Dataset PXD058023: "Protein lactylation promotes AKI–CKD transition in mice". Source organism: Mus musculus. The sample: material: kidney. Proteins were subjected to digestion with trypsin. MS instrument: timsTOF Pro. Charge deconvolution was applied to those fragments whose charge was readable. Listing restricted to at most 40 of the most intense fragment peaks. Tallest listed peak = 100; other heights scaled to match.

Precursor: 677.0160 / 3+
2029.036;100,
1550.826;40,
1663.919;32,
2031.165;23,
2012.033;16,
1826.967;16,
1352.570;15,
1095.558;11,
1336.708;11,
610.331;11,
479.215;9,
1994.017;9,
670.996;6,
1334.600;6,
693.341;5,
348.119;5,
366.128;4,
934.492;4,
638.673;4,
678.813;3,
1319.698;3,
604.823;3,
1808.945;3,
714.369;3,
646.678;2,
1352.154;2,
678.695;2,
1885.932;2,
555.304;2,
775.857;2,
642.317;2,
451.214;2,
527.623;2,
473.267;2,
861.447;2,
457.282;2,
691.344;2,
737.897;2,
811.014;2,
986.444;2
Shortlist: {"DSYLK[+86.0368]QLPHFTSEHIK": "90%"}
Modified residues: hydroxyisobutyrylation on K5; Chemical formula: C93H141N23O28; Backbone bonds with an ion: 9 of 15; Precursor neutral mass: 2028.026 Da; Residues whose order the peaks leave open: P8-H9, T11-K16
Peaks accounted for: [(714.369, "y6"), (861.447, "y7"), (1095.558, "y9"), (604.823, "y10²⁺"), (1336.708, "y11"), (1550.826, "y12"), (1663.919, "y13"), (1826.967, "y14"), (638.673, "y15³⁺"), (366.128, "b3"), (479.215, "b4"), (693.341, "b5"), (934.492, "b7"), (1319.698, "y11-NH3"), (1808.945, "y14-H2O"), (348.119, "b3-H2O"), (2029.036, "parent")]